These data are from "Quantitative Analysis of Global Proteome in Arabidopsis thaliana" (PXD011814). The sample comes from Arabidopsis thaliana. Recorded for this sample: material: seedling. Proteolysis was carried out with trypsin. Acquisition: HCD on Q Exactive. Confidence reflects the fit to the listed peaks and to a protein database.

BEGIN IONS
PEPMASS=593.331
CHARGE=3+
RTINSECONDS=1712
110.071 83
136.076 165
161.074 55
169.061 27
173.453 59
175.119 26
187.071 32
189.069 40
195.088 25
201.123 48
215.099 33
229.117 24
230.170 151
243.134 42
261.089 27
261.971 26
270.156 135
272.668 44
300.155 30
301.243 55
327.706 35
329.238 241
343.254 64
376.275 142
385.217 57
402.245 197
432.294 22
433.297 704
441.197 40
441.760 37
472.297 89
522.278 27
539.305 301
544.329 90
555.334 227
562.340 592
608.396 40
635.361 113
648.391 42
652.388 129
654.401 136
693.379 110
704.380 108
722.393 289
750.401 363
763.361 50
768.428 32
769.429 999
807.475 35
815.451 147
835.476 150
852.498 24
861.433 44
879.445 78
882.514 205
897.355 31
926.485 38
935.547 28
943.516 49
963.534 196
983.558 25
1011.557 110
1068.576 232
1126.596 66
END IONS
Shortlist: {"(tmt)-IEYSLQYIHGIGR": "99%"}
Modified residues: a TMT 6/10/11-plex tag on the N-terminus | Bond coverage: 10 of 12 | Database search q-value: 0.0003 | Neutral mass: 1776.971 Da
Assignments: immonium H (110.071); immonium Y (136.076); y1 (175.119); cleaved tag (230.170); y5²⁺ (270.156); b1 (343.254); y4-NH3 (385.217); y4 (402.245); b2 (472.297); y5-NH3 (522.278); y5 (539.305); b3 (635.361); y6 (652.388); b4-H2O (704.380); b4 (722.393); y7 (815.451); b5 (835.476); y8-NH3 (926.485); y8 (943.516); b6 (963.534); b7 (1126.596)